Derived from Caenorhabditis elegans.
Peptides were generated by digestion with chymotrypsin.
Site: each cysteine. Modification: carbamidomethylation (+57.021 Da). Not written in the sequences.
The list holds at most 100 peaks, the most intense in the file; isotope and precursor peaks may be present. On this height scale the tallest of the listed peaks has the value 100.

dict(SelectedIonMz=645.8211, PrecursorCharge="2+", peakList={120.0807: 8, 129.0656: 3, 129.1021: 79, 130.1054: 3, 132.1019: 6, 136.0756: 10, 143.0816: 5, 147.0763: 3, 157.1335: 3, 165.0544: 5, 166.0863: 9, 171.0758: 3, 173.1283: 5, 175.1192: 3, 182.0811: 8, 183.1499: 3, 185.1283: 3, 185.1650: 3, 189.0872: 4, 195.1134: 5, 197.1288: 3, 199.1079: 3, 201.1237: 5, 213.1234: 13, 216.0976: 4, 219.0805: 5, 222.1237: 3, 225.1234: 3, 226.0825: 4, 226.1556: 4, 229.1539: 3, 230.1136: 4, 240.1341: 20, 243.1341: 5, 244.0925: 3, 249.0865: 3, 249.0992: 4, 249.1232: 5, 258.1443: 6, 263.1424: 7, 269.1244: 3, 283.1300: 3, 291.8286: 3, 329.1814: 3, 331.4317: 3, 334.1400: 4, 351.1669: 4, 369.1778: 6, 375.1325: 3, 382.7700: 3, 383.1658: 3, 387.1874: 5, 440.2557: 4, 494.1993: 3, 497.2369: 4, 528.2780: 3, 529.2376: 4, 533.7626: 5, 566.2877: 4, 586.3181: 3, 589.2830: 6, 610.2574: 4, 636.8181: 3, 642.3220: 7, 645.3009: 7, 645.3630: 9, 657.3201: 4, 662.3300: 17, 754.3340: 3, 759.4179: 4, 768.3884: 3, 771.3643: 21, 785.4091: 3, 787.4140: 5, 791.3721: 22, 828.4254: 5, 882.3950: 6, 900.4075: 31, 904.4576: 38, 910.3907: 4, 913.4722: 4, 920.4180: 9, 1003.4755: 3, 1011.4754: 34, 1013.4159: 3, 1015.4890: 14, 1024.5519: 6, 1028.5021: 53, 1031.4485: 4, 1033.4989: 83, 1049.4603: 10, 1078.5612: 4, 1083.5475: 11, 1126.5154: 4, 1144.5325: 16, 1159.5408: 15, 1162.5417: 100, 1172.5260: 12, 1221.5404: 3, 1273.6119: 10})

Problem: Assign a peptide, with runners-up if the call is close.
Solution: KEELERQDML (99%)

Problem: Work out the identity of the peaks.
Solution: y9+ (1162.5417); y8+ (1033.4989); b8+ (1028.5021); y7+ (904.4576); b8-NH3+ (1011.4754); y6+ (791.3721); b2-H2O+ (240.1341); y5+ (662.3300); y9-H2O+ (1144.5325); b9+ (1159.5408); y8-H2O+ (1015.4890); y2+ (263.1424); b3-H2O+ (369.1778); b2+ (258.1443); y1+ (132.1019); b3+ (387.1874); EL internal (243.1341); ERQD internal (529.2376); b7+ (913.4722); QD-CO internal (216.0976); ELER internal (528.2780); EL-H2O internal (225.1234); QDM internal (375.1325); parent-H2O++ (636.8181); b6-NH3+ (768.3884); QD internal (244.0925); b6+ (785.4091)

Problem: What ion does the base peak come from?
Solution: That peak, m/z 1162.5417, is y9+: the last 9 residues (EELERQDML), charge 1+.